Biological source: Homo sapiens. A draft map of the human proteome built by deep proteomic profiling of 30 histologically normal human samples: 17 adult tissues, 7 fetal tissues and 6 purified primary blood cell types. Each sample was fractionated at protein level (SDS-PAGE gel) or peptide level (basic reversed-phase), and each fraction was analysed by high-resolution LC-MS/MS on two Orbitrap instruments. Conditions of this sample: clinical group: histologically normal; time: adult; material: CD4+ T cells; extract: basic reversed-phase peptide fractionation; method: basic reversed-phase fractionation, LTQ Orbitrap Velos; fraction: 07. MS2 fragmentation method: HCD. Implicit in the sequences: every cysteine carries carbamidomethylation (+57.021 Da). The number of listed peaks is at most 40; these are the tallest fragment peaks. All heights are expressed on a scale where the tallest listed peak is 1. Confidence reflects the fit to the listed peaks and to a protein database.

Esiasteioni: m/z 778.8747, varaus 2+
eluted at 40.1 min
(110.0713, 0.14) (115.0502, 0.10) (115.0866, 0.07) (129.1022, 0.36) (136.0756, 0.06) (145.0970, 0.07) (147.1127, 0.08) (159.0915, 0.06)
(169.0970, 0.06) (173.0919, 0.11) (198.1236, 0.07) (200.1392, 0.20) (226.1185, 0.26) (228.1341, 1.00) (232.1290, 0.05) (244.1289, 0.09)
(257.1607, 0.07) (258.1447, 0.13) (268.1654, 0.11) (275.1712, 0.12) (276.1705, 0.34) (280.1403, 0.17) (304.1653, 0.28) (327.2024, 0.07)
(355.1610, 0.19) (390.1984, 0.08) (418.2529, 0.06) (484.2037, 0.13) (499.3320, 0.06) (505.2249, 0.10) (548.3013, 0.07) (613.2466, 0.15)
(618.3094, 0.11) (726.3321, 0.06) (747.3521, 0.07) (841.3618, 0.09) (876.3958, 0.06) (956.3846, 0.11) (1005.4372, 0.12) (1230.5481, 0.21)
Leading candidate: [Carbamyl]-ALVPQEEELDDQK, probability 99%
Formula: C65H105N17O27 | Error: -1.1 ppm | Intensity explained: 65% | Cleavages seen: 11 of 12 | Protein match: X-ray repair cross-complementing protein 6 (XRCC6, P12956) | Protein's organism: Homo sapiens | Precursor neutral mass: 1555.735 Da | Order taken from the database: P4-Q5
Peak annotations:
- 228.1341: b2
- 129.1022: y1-H2O
- 226.1185: PQ internal
- 1230.5481: y10
- 200.1392: a2
- 355.1610: PQE internal
- 613.2466: PQEEE internal
- 484.2037: PQEE internal
- 258.1447: y2-NH3
- 275.1712: y2
- 1005.4372: y8
- 618.3094: y5
- 505.2249: y4
- 115.0502: b1
- 390.1984: y3
- 147.1127: y1
- 327.2024: b3
- 747.3521: y6
- 198.1236: PQ-CO internal
- 257.1607: y2-H2O
- 876.3958: y7
- 726.3321: PQEEEL internal